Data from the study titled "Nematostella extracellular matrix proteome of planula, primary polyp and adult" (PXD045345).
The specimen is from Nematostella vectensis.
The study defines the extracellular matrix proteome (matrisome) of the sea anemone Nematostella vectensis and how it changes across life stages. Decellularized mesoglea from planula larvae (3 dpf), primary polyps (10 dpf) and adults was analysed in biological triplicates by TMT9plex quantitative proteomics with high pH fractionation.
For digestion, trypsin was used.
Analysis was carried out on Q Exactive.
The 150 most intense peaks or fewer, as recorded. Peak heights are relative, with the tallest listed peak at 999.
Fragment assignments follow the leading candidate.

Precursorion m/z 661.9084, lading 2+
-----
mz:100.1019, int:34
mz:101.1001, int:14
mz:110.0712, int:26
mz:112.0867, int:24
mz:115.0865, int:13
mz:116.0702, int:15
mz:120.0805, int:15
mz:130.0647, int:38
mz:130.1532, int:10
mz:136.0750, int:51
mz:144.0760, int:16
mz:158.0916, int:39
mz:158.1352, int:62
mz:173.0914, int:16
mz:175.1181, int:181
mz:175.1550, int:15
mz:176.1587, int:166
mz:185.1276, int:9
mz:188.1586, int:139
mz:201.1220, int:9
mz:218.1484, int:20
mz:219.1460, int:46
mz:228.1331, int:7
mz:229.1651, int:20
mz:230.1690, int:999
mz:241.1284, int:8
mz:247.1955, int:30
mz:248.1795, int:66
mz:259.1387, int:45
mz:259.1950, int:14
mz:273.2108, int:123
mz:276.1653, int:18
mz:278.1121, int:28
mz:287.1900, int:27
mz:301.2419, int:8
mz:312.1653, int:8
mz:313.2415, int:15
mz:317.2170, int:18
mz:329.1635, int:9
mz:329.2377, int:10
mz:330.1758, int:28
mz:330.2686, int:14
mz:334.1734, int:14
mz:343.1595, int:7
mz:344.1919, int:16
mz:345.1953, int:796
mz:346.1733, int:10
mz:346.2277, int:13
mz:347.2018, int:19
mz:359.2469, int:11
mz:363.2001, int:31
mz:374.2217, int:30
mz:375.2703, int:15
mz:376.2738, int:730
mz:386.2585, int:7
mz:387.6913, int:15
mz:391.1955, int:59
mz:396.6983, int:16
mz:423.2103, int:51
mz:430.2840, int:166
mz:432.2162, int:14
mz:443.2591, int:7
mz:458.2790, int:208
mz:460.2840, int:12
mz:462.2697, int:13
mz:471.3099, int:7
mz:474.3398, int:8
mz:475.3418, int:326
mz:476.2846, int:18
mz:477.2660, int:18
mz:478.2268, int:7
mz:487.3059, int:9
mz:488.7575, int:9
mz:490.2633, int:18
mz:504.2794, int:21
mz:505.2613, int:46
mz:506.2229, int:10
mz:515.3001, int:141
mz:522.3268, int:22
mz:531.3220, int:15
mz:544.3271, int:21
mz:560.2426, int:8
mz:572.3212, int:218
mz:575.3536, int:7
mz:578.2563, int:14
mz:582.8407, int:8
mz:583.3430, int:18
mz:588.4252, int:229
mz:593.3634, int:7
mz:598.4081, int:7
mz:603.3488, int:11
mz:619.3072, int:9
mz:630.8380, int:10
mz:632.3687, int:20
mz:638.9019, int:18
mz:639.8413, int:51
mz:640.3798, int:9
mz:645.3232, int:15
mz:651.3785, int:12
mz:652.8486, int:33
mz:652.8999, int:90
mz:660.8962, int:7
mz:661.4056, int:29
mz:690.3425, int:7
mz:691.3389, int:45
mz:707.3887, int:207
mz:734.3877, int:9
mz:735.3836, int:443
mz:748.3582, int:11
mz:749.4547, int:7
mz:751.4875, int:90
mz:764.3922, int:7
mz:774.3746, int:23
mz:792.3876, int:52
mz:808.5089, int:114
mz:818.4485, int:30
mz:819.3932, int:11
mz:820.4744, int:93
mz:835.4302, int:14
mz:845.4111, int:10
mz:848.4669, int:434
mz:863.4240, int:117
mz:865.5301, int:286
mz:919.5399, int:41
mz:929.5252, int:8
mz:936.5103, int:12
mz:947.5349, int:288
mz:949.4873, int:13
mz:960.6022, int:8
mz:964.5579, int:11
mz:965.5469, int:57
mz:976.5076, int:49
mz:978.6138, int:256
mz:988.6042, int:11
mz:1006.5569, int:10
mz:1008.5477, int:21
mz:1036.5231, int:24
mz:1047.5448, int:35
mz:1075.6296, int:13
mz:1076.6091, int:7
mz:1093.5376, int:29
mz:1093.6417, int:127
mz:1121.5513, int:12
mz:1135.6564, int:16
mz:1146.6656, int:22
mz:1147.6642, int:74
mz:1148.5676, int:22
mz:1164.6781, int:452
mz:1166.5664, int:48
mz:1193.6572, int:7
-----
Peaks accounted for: Imm-Y (136.0750), int. LGG (228.1331), whole tag (230.1690), int. GGY (278.1121), int. GYL (334.1734), b1+ (345.1953), y1-NH3+ (359.2469), y1+ (376.2738), int. LGGY (391.1955), a2+ (430.2840), b2+ (458.2790), y2+ (475.3418), a3+ (487.3059), b3+ (515.3001), a4+ (544.3271), b4+ (572.3212), y3+ (588.4252), precursor-H2O++ (652.8999), a5+ (707.3887), b5+ (735.3836), y4+ (751.4875), y5+ (808.5089), a6+ (820.4744), b6+ (848.4669), y6+ (865.5301), a7+ (919.5399), b7-H2O+ (929.5252), b7+ (947.5349), y7+ (978.6138)
ID: [TMT6plex]-DLGGYLVK[TMT6plex] [near certain]
Mods: a TMT 6/10/11-plex tag on the N-terminus and a TMT 6/10/11-plex tag on K8
Elemental formula: C56[13C]8H105N11[15N]2O16
Monoisotopic mass: 1321.8011 Da
Cleavages seen: 7 of 7
Source protein: C-type lectin domain-containing protein (NEMVEDRAFT_v1g66344, A7RGE2)
Observed mass: 1321.802 Da
Order not fixed by the main ion series: none